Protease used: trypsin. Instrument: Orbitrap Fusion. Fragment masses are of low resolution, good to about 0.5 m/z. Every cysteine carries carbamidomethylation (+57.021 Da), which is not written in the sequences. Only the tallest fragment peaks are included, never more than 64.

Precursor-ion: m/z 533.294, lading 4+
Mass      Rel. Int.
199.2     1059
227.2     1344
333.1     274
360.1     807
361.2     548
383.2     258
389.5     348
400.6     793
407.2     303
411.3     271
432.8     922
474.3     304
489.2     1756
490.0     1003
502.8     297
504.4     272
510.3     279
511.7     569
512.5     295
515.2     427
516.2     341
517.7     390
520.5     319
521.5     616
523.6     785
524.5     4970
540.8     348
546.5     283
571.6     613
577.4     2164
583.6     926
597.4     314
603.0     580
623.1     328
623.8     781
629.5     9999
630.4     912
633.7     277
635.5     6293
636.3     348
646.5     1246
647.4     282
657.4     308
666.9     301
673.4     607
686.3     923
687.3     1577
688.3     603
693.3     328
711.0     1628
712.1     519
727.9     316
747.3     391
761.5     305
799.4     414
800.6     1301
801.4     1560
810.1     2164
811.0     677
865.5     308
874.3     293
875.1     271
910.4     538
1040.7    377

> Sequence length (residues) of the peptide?
21 residues.

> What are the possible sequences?
LIGVEPTESNILSGGKPGPHK [99%]

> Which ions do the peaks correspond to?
[(199.2, "a2"), (227.2, "b2"), (383.2, "b4"), (432.8, "y9^2"), (489.2, "y10^2"), (577.4, "b11^2"), (583.6, "y17^3"), (603.0, "y12^2"), (629.5, "y19-H2O^3"), (635.5, "y19^3"), (646.5, "y13^2 or y6-NH3"), (711.0, "y14^2"), (761.5, "y15^2"), (810.1, "y16^2"), (1040.7, "b10")]

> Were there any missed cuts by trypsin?
No missed sites.

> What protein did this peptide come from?
Cysteine synthase (KP509_26G035600, A0A8T2RMB2), residues 203 to 223.